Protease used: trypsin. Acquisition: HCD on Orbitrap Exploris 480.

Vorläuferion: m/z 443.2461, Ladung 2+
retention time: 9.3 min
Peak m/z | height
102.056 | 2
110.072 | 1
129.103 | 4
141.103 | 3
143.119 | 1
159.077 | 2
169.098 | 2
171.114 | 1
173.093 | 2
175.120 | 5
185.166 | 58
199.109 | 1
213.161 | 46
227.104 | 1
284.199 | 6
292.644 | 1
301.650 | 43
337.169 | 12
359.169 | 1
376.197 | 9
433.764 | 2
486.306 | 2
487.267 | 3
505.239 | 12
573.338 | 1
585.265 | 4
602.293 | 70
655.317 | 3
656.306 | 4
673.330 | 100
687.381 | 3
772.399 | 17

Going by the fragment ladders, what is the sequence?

With a charge of 2+, the precursor at m/z 443.2461 amounts to 884.478 Da as a neutral molecule.

Reading the y ions from the C-terminus, with water plus a proton (19.018) as the start:
y1 175.120: +156.102 = R
y3 376.197: +201.077 = perhaps N + S (order unknown)
y4 505.239: +129.042 = E
y5 602.293: +97.054 = P
y6 673.330: +71.037 = A
y7 772.399: +99.069 = V
The gap from the last y ion to the whole peptide (MH+) is 113.09, which corresponds to L/I

b ions, from the N-terminus, starting at a proton (1.007):
b2 213.161: +212.154 = perhaps L/I + V (order unknown)
b3 284.199: +71.038 = A

Reading, N- to C-terminus: LVAPE<201.077>R (unresolved stretches are given as masses). Any L could be I.

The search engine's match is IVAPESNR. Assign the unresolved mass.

201.077 = SN (calculated 201.075)
The peptide's calculated mass is 884.472 Da.

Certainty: confident
Fragment annotation: {"175.120": "y1", "376.197": "y3", "505.239": "y4", "602.293": "y5", "301.650": "y5(2+)", "673.330": "y6", "337.169": "y6(2+)", "772.399": "y7", "213.161": "b2", "284.199": "b3", "359.169": "y3-NH3", "585.265": "y5-NH3", "292.644": "y5-H2O(2+)", "655.317": "y6-H2O", "656.306": "y6-NH3", "185.166": "a2", "141.103": "internal AP-CO", "143.119": "internal VA-CO", "169.098": "internal AP", "171.114": "internal VA", "199.109": "internal PE-CO", "227.104": "internal PE", "102.056": "Imm-E"}